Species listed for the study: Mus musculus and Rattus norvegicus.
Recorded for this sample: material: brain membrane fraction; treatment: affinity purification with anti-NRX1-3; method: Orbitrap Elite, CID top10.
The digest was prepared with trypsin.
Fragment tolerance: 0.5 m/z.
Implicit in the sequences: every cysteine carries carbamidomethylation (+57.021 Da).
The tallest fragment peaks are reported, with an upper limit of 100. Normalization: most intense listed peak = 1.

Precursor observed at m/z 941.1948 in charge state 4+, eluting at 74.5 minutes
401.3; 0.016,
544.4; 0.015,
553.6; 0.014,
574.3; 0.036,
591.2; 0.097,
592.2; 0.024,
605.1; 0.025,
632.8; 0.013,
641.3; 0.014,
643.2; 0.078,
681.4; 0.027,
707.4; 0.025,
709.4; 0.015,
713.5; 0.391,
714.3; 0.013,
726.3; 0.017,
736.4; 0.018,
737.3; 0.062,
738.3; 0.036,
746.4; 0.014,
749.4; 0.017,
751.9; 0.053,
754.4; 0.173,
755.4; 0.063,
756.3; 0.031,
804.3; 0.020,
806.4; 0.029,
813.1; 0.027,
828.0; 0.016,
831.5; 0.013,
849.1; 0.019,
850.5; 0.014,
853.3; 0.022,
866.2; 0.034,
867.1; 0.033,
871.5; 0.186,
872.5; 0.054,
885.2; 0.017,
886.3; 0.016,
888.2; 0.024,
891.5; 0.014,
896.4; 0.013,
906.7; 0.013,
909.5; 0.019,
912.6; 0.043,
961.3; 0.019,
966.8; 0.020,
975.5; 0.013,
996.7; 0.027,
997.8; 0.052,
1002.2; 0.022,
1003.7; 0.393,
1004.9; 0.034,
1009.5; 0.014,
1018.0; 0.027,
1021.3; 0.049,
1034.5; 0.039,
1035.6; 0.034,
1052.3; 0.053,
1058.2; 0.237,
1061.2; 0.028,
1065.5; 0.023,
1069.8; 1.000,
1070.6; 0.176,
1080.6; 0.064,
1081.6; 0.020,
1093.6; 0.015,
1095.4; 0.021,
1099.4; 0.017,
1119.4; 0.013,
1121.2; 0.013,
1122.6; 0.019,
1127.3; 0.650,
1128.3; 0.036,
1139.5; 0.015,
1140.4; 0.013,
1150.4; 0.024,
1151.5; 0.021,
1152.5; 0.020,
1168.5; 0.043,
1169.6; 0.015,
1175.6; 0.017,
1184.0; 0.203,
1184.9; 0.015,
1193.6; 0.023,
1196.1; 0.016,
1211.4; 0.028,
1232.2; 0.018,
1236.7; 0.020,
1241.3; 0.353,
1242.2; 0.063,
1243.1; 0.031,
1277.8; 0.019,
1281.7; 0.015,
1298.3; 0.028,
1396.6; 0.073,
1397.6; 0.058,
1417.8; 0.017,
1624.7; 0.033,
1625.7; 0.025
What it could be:
* LAYNEYPDDSLDLDPSMLDSIWKPDLFFANEK [0.90]
Modifications: none
Monoisotopic mass: 3760.7495 Da
Error: +0.2 ppm
Intensity explained: 63%
Cleavages seen: 8 of 31
Measured neutral mass: 3760.750 Da
Residues the ladder does not order: L1-E5, P7-S10, P15-K23, P24-K32
Peaks accounted for: [(574.3, "b_5-NH3"), (591.2, "b_5"), (592.2, "b_5 iso1"), (713.5, "y_18 3+"), (754.4, "b_6"), (1003.7, "y_26 3+"), (1018.0, "b_18-H2O 2+"), (1058.2, "y_27 3+"), (1069.8, "y_18 2+"), (1080.6, "y_9"), (1081.6, "y_9 iso1"), (1127.3, "y_19 2+"), (1150.4, "b_10-H2O"), (1168.5, "b_10"), (1169.6, "b_10 iso1"), (1184.0, "y_20 2+"), (1241.3, "y_21 2+"), (1396.6, "b_12"), (1397.6, "b_12 iso1"), (1624.7, "b_14"), (1625.7, "b_14 iso1")]